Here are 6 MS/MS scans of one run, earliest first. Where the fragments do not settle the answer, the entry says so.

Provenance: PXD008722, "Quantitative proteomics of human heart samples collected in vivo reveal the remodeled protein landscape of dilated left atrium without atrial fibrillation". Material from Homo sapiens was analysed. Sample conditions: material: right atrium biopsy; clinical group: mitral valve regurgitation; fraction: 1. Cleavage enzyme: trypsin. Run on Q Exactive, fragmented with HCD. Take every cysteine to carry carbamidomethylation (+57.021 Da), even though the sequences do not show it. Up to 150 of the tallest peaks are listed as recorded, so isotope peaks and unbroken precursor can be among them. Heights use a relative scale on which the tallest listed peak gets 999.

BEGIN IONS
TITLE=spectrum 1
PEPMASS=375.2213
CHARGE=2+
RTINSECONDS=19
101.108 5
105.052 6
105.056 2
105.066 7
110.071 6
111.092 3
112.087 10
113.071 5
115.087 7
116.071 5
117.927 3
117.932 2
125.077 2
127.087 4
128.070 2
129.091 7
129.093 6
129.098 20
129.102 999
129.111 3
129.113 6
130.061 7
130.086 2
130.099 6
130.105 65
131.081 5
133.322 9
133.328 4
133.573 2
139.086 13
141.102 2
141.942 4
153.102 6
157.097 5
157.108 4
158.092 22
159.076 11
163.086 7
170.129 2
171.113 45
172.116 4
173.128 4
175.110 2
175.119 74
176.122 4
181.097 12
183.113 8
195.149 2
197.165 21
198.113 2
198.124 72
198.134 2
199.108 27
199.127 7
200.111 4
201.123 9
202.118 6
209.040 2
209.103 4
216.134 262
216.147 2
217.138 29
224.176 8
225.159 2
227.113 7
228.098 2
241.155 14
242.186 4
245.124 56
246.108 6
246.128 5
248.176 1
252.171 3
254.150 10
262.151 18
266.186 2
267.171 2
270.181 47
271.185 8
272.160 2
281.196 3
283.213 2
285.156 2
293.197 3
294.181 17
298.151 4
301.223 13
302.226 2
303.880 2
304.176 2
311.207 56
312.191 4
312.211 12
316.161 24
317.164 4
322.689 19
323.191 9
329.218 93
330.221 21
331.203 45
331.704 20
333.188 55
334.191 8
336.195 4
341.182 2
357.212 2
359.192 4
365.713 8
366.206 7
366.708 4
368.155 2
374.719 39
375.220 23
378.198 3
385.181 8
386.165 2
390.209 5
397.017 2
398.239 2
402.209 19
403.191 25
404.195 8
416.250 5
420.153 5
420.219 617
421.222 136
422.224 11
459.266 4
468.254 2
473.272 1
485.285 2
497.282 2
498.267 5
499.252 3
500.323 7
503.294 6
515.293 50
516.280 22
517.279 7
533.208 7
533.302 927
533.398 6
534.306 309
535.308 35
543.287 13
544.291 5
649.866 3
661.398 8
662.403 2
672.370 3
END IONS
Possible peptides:
  SKISASR as its M+1 isotope, 99%
Stretches of unproven order: none
Peak labels:
y5	533.302
y4	420.219
y5+i	534.306
b2	216.134
y4+i	421.222
b3	329.218
y1	175.119
b2-H2O	198.124
b3-H2O	311.207
y2-NH3	245.124
y3	333.188
y5-H2O	515.293
y6²⁺	331.203
prec²⁺	374.719
y5+2i	535.308
b2+i	217.138
b2-NH3	199.108
y4-NH3	403.191
y3-NH3	316.161
prec²⁺+i	375.220
y5-NH3	516.280
y1-NH3	158.092
b3+i	330.221
y6²⁺+i	331.704
y4-H2O	402.209
y6-NH3²⁺	322.689
y2	262.151
a3	301.223
b3-H2O+i	312.211
internal SA	159.076
y4+2i	422.224
R-NH3 immonium	112.087
internal ISA-H2O	254.150
y6-NH3²⁺+i	323.191
internal IS	201.123
prec-H2O²⁺	365.713
y3+i	334.191
y6	661.398
internal IS-H2O	183.113
y4-NH3+i	404.195
y5-NH3+i	517.279
b2-H2O+i	199.127
prec-NH3²⁺	366.206
internal SAS	246.108
R immonium	129.113
K immonium	101.108
b4	416.250
y2-NH3+i	246.128
internal SA-CO	131.081
internal ISAS	359.192
y1+i	176.122
y3-NH3+i	317.164
b3-NH3	312.191
internal IS-CO	173.128
prec-NH3²⁺+i	366.708
b2-NH3+i	200.111
internal KI	242.186
y1-H2O	157.108
internal ISA	272.160
internal SAS-H2O	228.098
a3+i	302.226
b4-H2O	398.239
y6+i	662.403

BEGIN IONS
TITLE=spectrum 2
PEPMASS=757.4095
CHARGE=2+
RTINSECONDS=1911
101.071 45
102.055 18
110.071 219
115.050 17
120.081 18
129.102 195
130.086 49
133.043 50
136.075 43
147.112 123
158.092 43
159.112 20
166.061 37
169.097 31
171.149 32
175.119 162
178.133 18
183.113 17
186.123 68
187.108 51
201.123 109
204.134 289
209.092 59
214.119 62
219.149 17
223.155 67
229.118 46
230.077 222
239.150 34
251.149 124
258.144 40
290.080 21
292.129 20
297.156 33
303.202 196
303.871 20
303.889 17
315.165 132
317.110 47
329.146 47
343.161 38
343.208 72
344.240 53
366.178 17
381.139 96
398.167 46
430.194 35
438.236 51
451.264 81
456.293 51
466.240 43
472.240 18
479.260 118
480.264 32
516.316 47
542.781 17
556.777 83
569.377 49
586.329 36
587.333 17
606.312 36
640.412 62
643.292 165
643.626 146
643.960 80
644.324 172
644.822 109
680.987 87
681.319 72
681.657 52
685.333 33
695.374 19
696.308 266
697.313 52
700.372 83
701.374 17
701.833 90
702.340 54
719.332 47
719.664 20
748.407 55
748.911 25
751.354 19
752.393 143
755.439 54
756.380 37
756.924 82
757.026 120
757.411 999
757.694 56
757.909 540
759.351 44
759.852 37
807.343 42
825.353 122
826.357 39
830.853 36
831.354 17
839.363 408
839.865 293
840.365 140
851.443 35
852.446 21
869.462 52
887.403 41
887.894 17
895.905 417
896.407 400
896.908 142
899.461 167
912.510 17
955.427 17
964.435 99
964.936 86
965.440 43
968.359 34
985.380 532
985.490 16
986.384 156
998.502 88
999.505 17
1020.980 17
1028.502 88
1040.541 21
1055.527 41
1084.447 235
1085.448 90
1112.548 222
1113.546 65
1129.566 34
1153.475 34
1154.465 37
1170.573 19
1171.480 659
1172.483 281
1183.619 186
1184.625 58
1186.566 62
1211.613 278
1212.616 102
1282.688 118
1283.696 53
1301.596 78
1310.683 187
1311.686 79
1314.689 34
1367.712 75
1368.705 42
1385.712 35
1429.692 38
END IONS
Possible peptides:
  VRAW(+31.99)GPGLEGGVVGK, 80%
Peak labels:
prec²⁺	757.411
prec²⁺+i	757.909
y2	204.134
b12	1211.613
b11	1112.548
y3	303.202
y1-H2O	129.102
b13	1310.683
a12	1183.619
y1	147.112
a13	1282.688
b12+i	1212.616
b9	998.502
b11²⁺	556.777
b13+i	1311.686
b14	1367.712
y2-H2O	186.123
b11+i	1113.546
a12+i	1184.625
prec-H2O²⁺	748.407
a13+i	1283.696
b8	869.462
y2-NH3	187.108
y1-NH3	130.086
y6	516.316
b14+i	1368.705
b10	1055.527
b12²⁺	606.312
b8-H2O	851.443
b2-NH3	239.150
prec-H2O²⁺+i	748.911
b8-H2O+i	852.446
y12-NH3	1170.573
E immonium	102.055
y10	912.510
b9+i	999.505

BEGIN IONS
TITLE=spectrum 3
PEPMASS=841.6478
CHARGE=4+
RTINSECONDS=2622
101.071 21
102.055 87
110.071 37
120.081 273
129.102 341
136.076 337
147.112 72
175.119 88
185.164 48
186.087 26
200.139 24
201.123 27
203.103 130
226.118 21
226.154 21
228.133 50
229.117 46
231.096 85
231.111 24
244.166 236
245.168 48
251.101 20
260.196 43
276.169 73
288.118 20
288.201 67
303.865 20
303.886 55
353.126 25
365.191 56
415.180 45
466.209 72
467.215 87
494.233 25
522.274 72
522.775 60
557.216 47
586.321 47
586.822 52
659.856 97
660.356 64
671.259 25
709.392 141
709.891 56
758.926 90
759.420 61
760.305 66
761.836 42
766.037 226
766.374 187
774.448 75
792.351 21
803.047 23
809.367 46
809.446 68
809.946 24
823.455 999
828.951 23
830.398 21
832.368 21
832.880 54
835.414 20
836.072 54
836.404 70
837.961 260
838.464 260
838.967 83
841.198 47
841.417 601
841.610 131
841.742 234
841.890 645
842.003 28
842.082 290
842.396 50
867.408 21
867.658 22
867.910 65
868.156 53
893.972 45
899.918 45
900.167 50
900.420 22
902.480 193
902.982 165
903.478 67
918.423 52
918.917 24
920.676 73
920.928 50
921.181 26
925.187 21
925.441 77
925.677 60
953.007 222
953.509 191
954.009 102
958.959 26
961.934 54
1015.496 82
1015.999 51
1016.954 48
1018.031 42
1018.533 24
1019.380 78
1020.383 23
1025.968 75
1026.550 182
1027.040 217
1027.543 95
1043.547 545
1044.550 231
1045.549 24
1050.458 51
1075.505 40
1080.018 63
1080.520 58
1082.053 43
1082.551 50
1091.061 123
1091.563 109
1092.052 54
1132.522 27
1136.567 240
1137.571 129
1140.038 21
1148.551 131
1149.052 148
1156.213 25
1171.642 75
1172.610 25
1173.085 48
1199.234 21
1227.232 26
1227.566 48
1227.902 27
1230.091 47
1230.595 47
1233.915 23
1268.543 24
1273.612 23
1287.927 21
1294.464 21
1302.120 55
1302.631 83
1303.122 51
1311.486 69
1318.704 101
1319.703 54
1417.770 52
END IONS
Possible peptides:
  TEDGTANAGSDYEFTEGTVVFKPGDTQKEIR as its M+1 isotope, 99%
Stretches of unproven order: T1-E2, D3-A8, P23-D25, T26-E29
Peak labels:
y9	1043.547
Y immonium	136.076
F immonium	120.081
y15²⁺	837.961
y15²⁺+i	838.464
y9+i	1044.550
y17²⁺	953.007
y16²⁺	902.480
y17²⁺+i	953.509
y18²⁺	1026.550
y16²⁺+i	902.982
y12²⁺	709.392
a2	203.103
y19²⁺	1091.061
y19²⁺+i	1091.563
y17²⁺+2i	954.009
y11	1318.704
y11²⁺	659.856
y13²⁺	758.926
y1	175.119
E immonium	102.055
b2	231.096
y23²⁺+i	1302.631
y15²⁺+2i	838.967
b11	1019.380
y6	774.448
y10	1171.642
internal FK	276.169
y9²⁺	522.274
b13	1311.486
y14²⁺	809.446
y2	288.201
y16²⁺+2i	903.478
b8	760.305
y11²⁺+i	660.356
y9²⁺+i	522.775
y12²⁺+i	709.891
y23²⁺	1302.120
y11+i	1319.703
y10²⁺+i	586.822
y12	1417.770
y23²⁺+2i	1303.122
y19-H2O²⁺+i	1082.551
y21²⁺	1230.091
y10²⁺	586.321
b6-H2O	557.216
y21²⁺+i	1230.595
y16-NH3²⁺	893.972
y19-H2O²⁺	1082.053
y18-NH3²⁺	1018.031
internal TV	201.123
internal AN	186.087
b7-H2O	671.259
y20²⁺	1172.610
y9+2i	1045.549
y18-NH3²⁺+i	1018.533
y14²⁺+i	809.946
y15-H2O²⁺	828.951
b11+i	1020.383
y22²⁺	1273.612
Q immonium	101.071
internal KP	226.154
b13-NH3	1294.464
internal TEG	288.118

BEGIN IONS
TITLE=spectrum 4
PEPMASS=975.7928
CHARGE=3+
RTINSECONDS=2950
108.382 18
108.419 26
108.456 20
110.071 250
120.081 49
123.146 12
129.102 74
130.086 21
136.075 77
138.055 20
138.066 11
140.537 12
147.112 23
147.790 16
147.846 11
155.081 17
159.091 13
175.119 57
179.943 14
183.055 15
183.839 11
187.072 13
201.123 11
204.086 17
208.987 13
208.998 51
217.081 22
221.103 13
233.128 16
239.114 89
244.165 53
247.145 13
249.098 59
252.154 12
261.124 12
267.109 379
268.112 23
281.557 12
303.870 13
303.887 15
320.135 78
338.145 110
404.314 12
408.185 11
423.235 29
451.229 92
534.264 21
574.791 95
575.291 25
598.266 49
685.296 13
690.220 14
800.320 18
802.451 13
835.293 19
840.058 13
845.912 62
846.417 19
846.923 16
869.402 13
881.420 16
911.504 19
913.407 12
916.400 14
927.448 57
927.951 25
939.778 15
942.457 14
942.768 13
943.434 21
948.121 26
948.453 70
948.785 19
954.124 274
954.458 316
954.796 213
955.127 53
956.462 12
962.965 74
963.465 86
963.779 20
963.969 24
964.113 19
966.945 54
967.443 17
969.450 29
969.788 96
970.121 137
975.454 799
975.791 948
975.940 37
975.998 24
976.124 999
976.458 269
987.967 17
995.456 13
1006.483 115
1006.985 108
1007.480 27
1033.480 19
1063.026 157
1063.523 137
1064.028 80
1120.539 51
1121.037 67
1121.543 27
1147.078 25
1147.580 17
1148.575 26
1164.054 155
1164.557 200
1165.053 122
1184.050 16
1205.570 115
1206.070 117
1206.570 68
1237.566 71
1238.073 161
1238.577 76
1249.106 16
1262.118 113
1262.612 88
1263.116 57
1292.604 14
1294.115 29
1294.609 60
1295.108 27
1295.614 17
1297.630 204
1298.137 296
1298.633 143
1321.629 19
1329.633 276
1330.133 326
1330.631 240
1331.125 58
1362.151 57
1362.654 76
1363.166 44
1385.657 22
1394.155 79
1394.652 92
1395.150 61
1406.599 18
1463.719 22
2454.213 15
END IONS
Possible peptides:
  HEALM(+15.99)SDLSAYGSSIQALREQAQSCR as its M+1 isotope, 90%
Stretches of unproven order: G12-C25
Peak labels:
prec³⁺+2i	976.124
prec³⁺+i	975.791
prec³⁺	975.454
b2	267.109
y24²⁺+i	1330.133
prec-CH4SO³⁺+i	954.458
y24-CH4SO²⁺+i	1298.137
y24²⁺	1329.633
prec-CH4SO³⁺	954.124
prec³⁺+3i	976.458
H immonium	110.071
y24²⁺+2i	1330.631
prec-CH4SO³⁺+2i	954.796
y24-CH4SO²⁺	1297.630
y21²⁺+i	1164.557
y22²⁺+i	1238.073
y19²⁺	1063.026
y21²⁺	1164.054
y24-CH4SO²⁺+2i	1298.633
y19²⁺+i	1063.523
prec-NH3³⁺+i	970.121
y21²⁺+2i	1165.053
y22-CH4SO²⁺+i	1206.070
y18²⁺	1006.483
y22-CH4SO²⁺	1205.570
y23-CH4SO²⁺	1262.118
b3	338.145
y18²⁺+i	1006.985
prec-NH3³⁺	969.788
y25²⁺+i	1394.652
b4	451.229
a2	239.114
y23-CH4SO²⁺+i	1262.612
y17²⁺+i	963.465
y19²⁺+2i	1064.028
y25²⁺	1394.155
b3-H2O	320.135
Y immonium	136.075
y22²⁺+2i	1238.577
y25-CH4SO²⁺+i	1362.654
y17²⁺	962.965
y22²⁺	1237.566
y22-CH4SO²⁺+2i	1206.570
y20²⁺+i	1121.037
y15²⁺	845.912
y25²⁺+2i	1395.150
y23²⁺+i	1294.609
b2-H2O	249.098
y24²⁺+3i	1331.125
y1	175.119
y16²⁺	927.448
y25-CH4SO²⁺	1362.151
y23-CH4SO²⁺+2i	1263.116
prec-CH4SO³⁺+3i	955.127
y20²⁺	1120.539
b5	598.266
y25-CH4SO²⁺+2i	1363.166
y23²⁺	1294.115
prec-H2O³⁺	969.450
a4	423.235
y23²⁺+2i	1295.108
b10-CH4SO	1007.480
y20²⁺+2i	1121.543
y16²⁺+i	927.951
y17²⁺+2i	963.969
b2+i	268.112
b5-CH4SO	534.264
y15²⁺+i	846.417
b7	800.320
y23²⁺+3i	1295.614
y15²⁺+2i	846.923
b6	685.296
b8	913.407
internal LM(+15.99)	261.124
internal LS	201.123

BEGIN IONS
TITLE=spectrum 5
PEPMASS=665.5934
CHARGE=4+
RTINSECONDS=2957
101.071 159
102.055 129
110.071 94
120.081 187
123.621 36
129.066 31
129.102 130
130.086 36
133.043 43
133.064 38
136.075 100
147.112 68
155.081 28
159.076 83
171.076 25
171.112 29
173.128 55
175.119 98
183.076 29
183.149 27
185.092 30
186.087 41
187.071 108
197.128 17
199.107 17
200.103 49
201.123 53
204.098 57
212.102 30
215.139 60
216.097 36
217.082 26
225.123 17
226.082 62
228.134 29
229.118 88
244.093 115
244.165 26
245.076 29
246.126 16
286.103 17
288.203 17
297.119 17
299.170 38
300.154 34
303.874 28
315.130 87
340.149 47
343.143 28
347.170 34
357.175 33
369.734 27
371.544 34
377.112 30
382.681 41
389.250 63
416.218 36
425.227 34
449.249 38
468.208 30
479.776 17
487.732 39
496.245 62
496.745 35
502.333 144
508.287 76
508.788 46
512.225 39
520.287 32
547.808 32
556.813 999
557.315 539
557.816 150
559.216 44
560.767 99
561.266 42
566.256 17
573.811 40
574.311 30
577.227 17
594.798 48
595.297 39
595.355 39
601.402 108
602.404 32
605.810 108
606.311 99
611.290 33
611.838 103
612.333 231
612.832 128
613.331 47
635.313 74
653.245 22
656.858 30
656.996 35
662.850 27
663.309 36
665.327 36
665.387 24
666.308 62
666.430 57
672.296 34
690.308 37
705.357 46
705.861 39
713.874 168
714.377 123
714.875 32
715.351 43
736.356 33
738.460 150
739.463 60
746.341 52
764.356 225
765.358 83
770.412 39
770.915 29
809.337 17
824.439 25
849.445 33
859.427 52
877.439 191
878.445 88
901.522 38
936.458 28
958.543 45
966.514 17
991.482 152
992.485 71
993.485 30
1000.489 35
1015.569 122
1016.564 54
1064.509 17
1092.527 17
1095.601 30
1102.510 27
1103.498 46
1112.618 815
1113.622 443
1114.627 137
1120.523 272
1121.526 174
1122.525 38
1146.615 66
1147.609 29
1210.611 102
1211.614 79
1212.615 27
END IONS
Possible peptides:
  TPLHAN(+0.98)ELNEIDAQPGGYHVLTLR, 98%
Stretches of unproven order: T1-P2, L3-H4, D12-Q14
Peak labels:
y10²⁺	556.813
y10	1112.618
y10²⁺+i	557.315
y10+i	1113.622
b10	1120.523
y11-NH3²⁺	612.333
b7	764.356
b8	877.439
b10+i	1121.526
y13²⁺	713.874
Q immonium	101.071
b9	991.482
y6	738.460
y10²⁺+2i	557.816
y4	502.333
y10+2i	1114.627
E immonium	102.055
y11-NH3²⁺+i	612.832
y13²⁺+i	714.377
y9	1015.569
internal NE	244.093
internal AN(+0.98)	187.071
y5	601.402
y11-H2O²⁺	611.838
Y immonium	136.075
b10²⁺	560.767
y1	175.119
H immonium	110.071
internal ID	229.118
b8+i	878.445
internal DAQ	315.130
b7+i	765.358
internal AN(+0.98)-CO	159.076
y9²⁺	508.287
b6	635.313
b9+i	992.485
y3	389.250
b9²⁺	496.245
internal NE-H2O	226.082
y6+i	739.463
internal LT	215.139
y9+i	1016.564
internal ID-CO	201.123
b7-H2O	746.341
b8-H2O	859.427
internal AQ	200.103
y11-NH3²⁺+2i	613.331
b10-NH3	1103.498
y13-NH3²⁺	705.357
y9²⁺+i	508.788
y8	958.543
b10²⁺+i	561.266
b7²⁺	382.681
y13-NH3²⁺+i	705.861
internal PGGYH	512.225
y14²⁺	770.412
b9-NH3²⁺	487.732
y7	901.522
b4	449.249
b10+2i	1122.525
internal NE-CO	216.097
internal PLHAN(+0.98)E	663.309
b9²⁺+i	496.745
internal IDA	300.154
y10³⁺	371.544
internal PGGYHV	611.290
a8	849.445
internal ELN	357.175
a7	736.356
b5	520.287
y10-H2O²⁺	547.808
y13²⁺+2i	714.875
y5+i	602.404
b9+2i	993.485
internal PGG	212.102
y10-NH3	1095.601
internal LN	228.134
internal N(+0.98)E	245.076
a2	171.112
y14²⁺+i	770.915
internal PG	155.081
y6²⁺	369.734
b10-H2O	1102.510
internal N(+0.98)E-CO	217.082
internal LT-H2O	197.128
y8²⁺	479.776
y2	288.203
a10	1092.527
b2	199.107

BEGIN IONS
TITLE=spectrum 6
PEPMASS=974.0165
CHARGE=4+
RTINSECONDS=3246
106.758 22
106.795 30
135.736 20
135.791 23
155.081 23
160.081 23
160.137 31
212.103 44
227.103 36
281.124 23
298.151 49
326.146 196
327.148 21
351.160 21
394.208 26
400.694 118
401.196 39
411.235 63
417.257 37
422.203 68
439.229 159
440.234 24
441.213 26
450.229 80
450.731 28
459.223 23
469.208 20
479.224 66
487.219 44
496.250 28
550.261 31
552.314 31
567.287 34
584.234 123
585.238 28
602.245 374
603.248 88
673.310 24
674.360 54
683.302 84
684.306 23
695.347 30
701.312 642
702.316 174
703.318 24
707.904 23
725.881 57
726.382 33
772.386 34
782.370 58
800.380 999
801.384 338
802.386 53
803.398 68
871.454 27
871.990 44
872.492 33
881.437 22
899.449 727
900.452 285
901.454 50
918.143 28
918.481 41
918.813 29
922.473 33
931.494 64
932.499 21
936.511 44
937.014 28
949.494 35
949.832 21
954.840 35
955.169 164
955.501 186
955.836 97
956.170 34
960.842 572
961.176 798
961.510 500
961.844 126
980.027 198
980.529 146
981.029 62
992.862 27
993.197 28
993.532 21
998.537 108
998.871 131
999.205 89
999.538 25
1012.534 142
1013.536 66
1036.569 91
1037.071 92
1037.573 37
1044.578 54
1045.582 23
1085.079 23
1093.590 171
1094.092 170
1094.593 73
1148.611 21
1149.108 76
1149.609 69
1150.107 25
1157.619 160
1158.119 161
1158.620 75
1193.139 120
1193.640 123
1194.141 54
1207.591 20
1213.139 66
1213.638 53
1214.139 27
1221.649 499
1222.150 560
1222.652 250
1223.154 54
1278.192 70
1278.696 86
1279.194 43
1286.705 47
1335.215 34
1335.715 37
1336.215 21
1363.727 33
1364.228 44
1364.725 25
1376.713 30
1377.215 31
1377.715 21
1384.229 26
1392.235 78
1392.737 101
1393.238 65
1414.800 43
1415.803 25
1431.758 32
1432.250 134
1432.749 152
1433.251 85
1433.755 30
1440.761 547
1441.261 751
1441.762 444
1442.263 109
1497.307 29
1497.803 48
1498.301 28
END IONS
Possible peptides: no confident match